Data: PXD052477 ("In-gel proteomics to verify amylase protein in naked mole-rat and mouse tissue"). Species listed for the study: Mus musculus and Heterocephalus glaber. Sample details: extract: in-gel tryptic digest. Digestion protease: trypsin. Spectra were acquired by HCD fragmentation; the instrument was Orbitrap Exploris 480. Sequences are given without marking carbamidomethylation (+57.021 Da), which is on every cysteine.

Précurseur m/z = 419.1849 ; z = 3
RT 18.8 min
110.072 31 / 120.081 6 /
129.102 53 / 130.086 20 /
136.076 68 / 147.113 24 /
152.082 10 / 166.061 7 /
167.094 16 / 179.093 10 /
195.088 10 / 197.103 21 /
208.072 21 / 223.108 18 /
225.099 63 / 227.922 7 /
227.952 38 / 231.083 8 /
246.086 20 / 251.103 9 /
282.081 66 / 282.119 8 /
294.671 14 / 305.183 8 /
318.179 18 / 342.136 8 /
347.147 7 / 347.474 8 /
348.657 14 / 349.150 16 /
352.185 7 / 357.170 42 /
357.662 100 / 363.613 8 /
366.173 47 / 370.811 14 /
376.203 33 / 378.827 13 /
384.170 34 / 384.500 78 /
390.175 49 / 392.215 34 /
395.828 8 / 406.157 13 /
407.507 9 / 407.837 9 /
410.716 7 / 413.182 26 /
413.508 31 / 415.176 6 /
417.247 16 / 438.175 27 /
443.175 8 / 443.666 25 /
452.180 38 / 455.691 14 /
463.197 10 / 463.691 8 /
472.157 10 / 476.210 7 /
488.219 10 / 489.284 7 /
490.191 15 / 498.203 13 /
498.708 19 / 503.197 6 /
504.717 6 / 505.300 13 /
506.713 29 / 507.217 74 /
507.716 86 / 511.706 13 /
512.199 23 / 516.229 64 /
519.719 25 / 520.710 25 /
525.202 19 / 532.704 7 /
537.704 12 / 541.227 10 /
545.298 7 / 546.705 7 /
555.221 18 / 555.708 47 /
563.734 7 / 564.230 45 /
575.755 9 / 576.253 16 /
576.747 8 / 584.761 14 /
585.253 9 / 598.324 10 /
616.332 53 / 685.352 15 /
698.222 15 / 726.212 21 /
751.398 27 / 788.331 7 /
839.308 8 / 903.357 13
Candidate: SHGQDYLVGNK plus a calcium ion in place of two protons (+37.947 Da), site not determined
How sure: 0.90
Lower-ranked matches: none in contention
Protein: Glutathione S-transferase (LOC101714852, G5BC72)
Position in protein: 142-152
Labelled peaks:
imm H	110.072
y1-18	129.102
y1-17	130.086
imm Y	136.076
y1	147.113
a2	197.103
b2	225.099
b5^2+	282.081
b3	282.119
y3	318.179
b6^2+	363.613
y10^3+	390.175
p-18^3+	413.182
p-17^3+	413.508
y7-17^2+	415.176
y4	417.247
b9^2+	498.203
y9-18^2+	507.217
y9-17^2+	507.716
y9^2+	516.229
b10-17^2+	546.705
b10^2+	555.221
y10-18^2+	575.755
y10-17^2+	576.253
y10^2+	584.761
a6	698.222
b6	726.212
b7	839.308